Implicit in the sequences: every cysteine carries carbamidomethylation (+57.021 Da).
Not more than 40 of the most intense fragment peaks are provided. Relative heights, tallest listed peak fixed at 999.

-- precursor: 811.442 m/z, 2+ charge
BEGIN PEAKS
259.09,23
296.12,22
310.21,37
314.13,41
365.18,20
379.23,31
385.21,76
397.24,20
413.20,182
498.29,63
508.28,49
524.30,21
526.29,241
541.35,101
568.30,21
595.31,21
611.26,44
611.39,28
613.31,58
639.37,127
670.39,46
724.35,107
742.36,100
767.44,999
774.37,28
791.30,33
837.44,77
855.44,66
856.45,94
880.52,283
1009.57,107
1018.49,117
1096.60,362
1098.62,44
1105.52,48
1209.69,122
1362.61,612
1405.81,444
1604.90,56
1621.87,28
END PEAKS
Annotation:
541.35  y5
670.39  y6
767.44  y7
880.52  y8
1009.57  y9
1096.60  y10
1209.69  y11
1405.81  y13
314.13  b3
413.20  b4
526.29  b5
613.31  b6
742.36  b7
855.44  b8
296.12  b3-18
508.28  b5-18
595.31  b6-18
724.35  b7-18
837.44  b8-18
385.21  a4
498.29  a5
639.37  internal PVLSEL
Putative peptide: DTPVLSELPEPVVAR
P(correct): 0.99
Intensity explained: 74%; Protein: Adipocyte enhancer-binding protein 1 (AEBP1, Q8IUX7); Protein's organism: Homo sapiens

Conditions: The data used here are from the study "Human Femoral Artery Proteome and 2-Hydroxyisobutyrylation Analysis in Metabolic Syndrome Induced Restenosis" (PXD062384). Species sampled: Homo sapiens. Proteolytic enzyme: trypsin. Note that the instrument was timsTOF Pro. Where isotope peaks gave a fragment's charge, it was converted to its singly charged m/z.